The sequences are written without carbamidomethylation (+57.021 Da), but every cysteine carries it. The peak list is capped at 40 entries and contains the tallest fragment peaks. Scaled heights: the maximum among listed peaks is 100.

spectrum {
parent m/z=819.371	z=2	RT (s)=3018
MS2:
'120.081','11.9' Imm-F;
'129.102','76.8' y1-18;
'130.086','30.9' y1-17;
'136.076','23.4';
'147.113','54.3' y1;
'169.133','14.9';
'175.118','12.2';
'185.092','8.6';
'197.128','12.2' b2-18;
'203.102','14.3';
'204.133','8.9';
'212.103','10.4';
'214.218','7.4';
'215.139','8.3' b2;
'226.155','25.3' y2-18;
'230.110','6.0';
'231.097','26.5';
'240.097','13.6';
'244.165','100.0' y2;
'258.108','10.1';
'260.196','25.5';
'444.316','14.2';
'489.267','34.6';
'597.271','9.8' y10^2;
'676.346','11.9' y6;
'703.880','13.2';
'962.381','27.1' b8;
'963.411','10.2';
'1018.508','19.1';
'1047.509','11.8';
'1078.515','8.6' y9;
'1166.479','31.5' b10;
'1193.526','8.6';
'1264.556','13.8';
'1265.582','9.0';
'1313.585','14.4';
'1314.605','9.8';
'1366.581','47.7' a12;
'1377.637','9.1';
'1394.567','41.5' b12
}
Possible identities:
#1 ITDDDRMDFGPMPK [confident, 99%]
Modified residues: none
Molecular formula: C69H108N18O24S2
Explained intensity: 59%
Source protein: DUF4773 domain-containing protein (DPMN_181113, A0A9D4DBQ6)
Precursor neutral mass: 1636.727 Da
Order not shown by the fragments: I1-T2, R6-D8, F9-G10, P11-M12

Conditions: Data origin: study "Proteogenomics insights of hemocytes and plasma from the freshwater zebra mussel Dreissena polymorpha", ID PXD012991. Sample: Dreissena polymorpha. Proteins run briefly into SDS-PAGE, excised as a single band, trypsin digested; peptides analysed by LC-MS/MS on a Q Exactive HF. The protease here was trypsin.